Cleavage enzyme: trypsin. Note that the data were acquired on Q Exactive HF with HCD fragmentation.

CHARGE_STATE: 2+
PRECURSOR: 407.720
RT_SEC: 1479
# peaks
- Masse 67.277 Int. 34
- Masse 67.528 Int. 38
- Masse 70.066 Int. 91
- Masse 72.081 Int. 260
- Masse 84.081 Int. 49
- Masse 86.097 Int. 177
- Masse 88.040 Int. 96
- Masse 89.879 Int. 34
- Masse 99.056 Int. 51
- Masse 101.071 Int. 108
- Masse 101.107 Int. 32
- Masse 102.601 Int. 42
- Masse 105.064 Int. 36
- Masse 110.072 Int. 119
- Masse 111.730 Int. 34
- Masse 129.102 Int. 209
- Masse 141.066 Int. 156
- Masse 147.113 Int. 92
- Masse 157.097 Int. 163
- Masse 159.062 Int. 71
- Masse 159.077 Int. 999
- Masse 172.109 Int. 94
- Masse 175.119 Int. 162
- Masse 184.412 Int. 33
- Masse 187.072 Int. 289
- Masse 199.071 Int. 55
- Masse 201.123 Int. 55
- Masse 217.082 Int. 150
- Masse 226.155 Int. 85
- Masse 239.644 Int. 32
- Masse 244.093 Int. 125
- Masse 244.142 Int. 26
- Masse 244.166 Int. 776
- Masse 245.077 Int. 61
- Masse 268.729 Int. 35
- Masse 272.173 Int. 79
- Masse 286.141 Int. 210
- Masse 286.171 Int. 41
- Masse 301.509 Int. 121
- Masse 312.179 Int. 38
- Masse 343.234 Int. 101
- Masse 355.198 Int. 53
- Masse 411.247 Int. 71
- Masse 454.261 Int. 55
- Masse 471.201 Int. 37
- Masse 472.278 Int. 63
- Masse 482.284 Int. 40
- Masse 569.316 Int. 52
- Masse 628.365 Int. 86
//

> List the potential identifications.
DAGVEVPK - high, 99%

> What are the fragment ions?
70.066 (imm P); 72.081 (imm V); 84.081 (imm K-NH3); 88.040 (a(1)); 101.107 (imm K); 129.102 (y(1)-H2O); 147.113 (y(1)); 157.097 (internal GV); 159.077 (a(2)); 187.072 (b(2)); 226.155 (y(2)-H2O); 244.093 (b(3)); 244.166 (y(2)); 286.141 (internal GVE); 343.234 (y(3)); 454.261 (y(4)-H2O); 472.278 (y(4)); 628.365 (y(6))

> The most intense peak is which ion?
Identity of m/z 159.077: a(2) - the first 2 residues (DA), charge 1+, minus CO.